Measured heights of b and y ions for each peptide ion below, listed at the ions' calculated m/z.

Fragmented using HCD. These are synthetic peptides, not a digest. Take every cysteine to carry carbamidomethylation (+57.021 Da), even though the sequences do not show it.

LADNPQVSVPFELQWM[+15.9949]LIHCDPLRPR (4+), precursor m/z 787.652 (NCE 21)
185.1284 17 b2
300.1554 8 b3
319.7085 17 y5^2
414.1983 42 b4
738.3781 17 b7
742.0433 75 y17^3
775.0661 25 y18^3
804.0768 75 y19^3
805.4081 25 y12^2
837.0996 17 y20^3
912.1367 100 y22^3
913.4672 33 y7
1112.5614 33 y17^2

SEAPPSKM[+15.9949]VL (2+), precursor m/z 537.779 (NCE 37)
132.1019 7 y1
217.0819 100 b2
231.1703 3 y2
288.1190 14 b3
345.6964 8 y6^2
378.2057 6 y3
385.1718 1 b4
394.2227 26 y7^2
506.3007 5 y4
593.3327 5 y5
690.3855 35 y6
697.3515 3 b7
787.4382 34 y7
844.3869 6 b8
858.4753 3 y8

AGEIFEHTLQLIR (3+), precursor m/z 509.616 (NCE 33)
129.0659 57 b2
175.1190 41 y1
258.1085 54 b3
288.2030 18 y2
371.1925 4 b4
401.2871 31 y3
440.7718 84 y7^2
505.2931 20 y8^2
529.3456 50 y4
578.8273 76 y9^2
635.3693 46 y10^2
642.4297 50 y5
699.8906 13 y11^2
728.4014 52 y12^2
743.4774 100 y6
880.5363 66 y7
885.4101 1 b8
998.4942 1 b9
1009.5789 33 y8
1156.6473 21 y9
1269.7313 1 y10

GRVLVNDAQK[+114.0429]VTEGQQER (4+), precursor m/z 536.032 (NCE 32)
175.1190 19 y1
213.6448 1 b4^2
214.1299 5 b2
263.1790 3 b5^2
304.1616 19 y2
309.1537 4 y5^2
313.1983 12 b3
320.2005 6 b6^2
377.7140 18 b7^2
413.2325 6 b8^2
424.1989 4 y7^2
426.2823 77 b4
432.2201 57 y3
525.3508 75 b5
560.2787 23 y4
594.8020 23 y9^2
598.3307 8 b10^2
617.3002 94 y5
639.3937 29 b6
656.3362 3 b17^3
658.8313 11 y10^2
694.3499 7 y11^2
746.3428 51 y6
751.8633 4 y12^2
754.4206 100 b7
808.8848 3 y13^2
825.4577 24 b8
847.3904 95 y7
946.4589 40 y8
953.5163 22 b9
1188.5967 5 y9

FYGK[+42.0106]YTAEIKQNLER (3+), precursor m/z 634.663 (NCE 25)
175.1190 1 y1
311.1390 8 b2
368.1605 1 b3
394.2247 1 y6^2
450.7667 3 y7^2
531.2885 3 y4
538.2660 2 b4
550.8066 2 y9^2
601.3304 6 y10^2
659.3471 3 y5
682.8621 21 y11^2
767.9149 6 y12^2
787.4421 4 y6
796.4255 100 y13^2
877.9572 16 y14^2
900.5261 1 y7
1029.5687 1 y8
1201.6536 1 y10

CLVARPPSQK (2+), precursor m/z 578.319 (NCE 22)
147.1128 8 y1
274.1220 56 b2
275.1714 4 y2
373.1904 25 b3
444.2275 5 b4
505.2660 18 b9^2
556.3090 47 y5
600.3286 48 b5
712.4100 8 y6
783.4471 57 y7
882.5156 100 y8
1009.5248 17 b9

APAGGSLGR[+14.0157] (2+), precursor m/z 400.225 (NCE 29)
169.0972 41 b2
189.1346 4 y1
240.1343 6 b3
246.1561 3 y2
297.1557 2 b4
359.2401 3 y3
364.7061 93 y8^2
446.2722 4 y4
503.2936 12 y5
560.3151 74 y6
631.3522 100 y7
728.4050 6 y8

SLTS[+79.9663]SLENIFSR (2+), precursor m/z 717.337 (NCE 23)
175.1190 13 y1
201.1234 36 b2
262.1510 30 y2
302.1711 27 b3
409.2194 71 y3
522.3035 16 y4
566.7554 5 y9^2
617.2792 100 y10^2
636.3464 44 y5
765.3890 45 y6
798.3281 6 b7
878.4730 18 y7
1025.4551 32 b9
1132.5034 33 y9
1172.5234 13 b10
1233.5511 26 y10

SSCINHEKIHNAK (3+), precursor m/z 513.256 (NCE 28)
147.1128 4 y1
175.0713 20 b2
218.1499 2 y2
235.1295 1 y4^2
291.6715 2 y5^2
332.1928 5 y3
335.1020 4 b3
355.7190 1 y6^2
420.2403 2 y7^2
469.2518 6 y4
488.7698 5 y8^2
535.2584 1 b9^2
545.7913 24 y9^2
582.3358 5 y5
602.3333 34 y10^2
603.7878 2 b10^2
660.8093 2 b11^2
682.3486 100 y11^2
696.3279 7 b12^2
710.4308 3 y6
725.8646 26 y12^2
828.3305 1 b7
839.4734 3 y7

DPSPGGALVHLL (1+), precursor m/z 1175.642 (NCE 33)
213.0870 3 b2
245.1860 4 y2
300.1190 5 b3
382.2449 84 y3
481.3133 23 y4
582.2518 32 b7
594.3973 15 y5
665.4344 4 y6
695.3359 55 b8
722.4559 7 y7
779.4774 5 y8
794.4043 52 b9
876.5302 64 y9
931.4632 57 b10
963.5622 15 y10
1044.5472 37 b11
1060.6150 100 y11

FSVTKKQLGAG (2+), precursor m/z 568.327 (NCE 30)
147.0764 11 y2
204.0979 12 y3
235.1077 74 b2
317.1819 13 y4
334.1761 5 b3
351.2189 3 y7^2
401.7427 29 y8^2
410.2398 4 b7^2
435.2238 14 b4
445.2405 6 y5
451.2769 75 y9^2
466.7818 21 b8^2
494.7929 100 y10^2
495.2926 55 b9^2
530.8111 22 b10^2
563.3188 3 b5
573.3355 34 y6
691.4138 5 b6
701.4304 31 y7
802.4781 68 y8
819.4723 9 b7
901.5466 24 y9
932.5564 8 b8
988.5786 9 y10
989.5778 6 b9

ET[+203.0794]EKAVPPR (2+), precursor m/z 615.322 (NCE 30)
272.1717 3 y2
369.2245 100 y3
398.7374 7 y7^2
468.2929 29 y4
539.3300 52 y5
667.4250 25 y6
796.4676 7 y7

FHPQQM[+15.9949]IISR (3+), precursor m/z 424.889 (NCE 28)
175.1190 17 y1
188.1212 2 y3^2
255.6266 5 b4^2
262.1510 44 y2
285.1346 79 b2
318.1809 2 y5^2
319.6559 15 b5^2
375.2350 100 y3
393.1736 15 b6^2
446.2395 4 y7^2
488.3191 66 y4
494.7658 12 y8^2
510.2459 14 b4
635.3545 15 y5
638.3045 32 b5
763.4131 3 y6
785.3399 17 b6
891.4717 2 y7
898.4240 3 b7